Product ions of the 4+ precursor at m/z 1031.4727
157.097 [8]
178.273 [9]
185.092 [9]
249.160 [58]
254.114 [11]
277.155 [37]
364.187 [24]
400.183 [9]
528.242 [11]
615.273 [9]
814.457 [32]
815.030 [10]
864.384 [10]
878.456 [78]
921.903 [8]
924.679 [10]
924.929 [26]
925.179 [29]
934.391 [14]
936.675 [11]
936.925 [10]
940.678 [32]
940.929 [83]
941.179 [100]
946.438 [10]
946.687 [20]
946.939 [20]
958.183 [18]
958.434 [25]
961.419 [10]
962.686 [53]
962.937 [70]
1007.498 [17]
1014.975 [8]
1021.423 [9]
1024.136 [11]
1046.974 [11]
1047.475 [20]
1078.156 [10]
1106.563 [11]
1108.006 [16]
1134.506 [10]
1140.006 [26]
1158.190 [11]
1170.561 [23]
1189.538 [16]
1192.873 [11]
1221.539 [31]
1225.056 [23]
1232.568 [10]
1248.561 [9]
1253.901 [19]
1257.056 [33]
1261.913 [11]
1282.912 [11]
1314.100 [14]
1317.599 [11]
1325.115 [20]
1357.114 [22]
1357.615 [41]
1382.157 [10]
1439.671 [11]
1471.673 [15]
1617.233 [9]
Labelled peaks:
y8	878.456
y9 +E	1007.498
y10 +Y	1170.561
y11 +M(+15.99)	1317.599
y15++	921.903
y17++ +HL	1046.974
y19++ +GE	1140.006
y20++ +Y	1221.539
y21++ +A	1257.056
y23++ +SI	1357.114
y27+++	1078.156
y32+++	1253.901
y32++++	940.678
y33+++ +S	1282.912
b2 +LY	277.155
b3 +S	364.187
y8-CH4SO	814.457
y10-CH4SO	1106.563
y17-CH4SO++	1014.975
y19-CH4SO++	1108.006
y20-CH4SO++	1189.538
y21-CH4SO++	1225.056
y23-CH4SO++	1325.115
a2	249.160
int. PSSQ	400.183
int. PSSQQ	528.242
y32++++ M+1	940.929
y32++++ M+2	941.179
y17++ M+1	1047.475
y23++ M+1	1357.615
Peptide candidates:
  LYSPSSQQYQDISIAYGEHLMQEHM(+15.99)YEPAGLM(+15.99)FAR (85%)
  LYSPSSQQYQDISIAYGEHLM(+15.99)QEHMYEPAGLM(+15.99)FAR (5%)
The peaks do not settle the modification site.
Mass error: +0.5 ppm | Matched intensity: 61% | Bond coverage: 13 of 34

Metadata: The digesting enzyme was trypsin. The mass spectrometer was Orbitrap Fusion Lumos.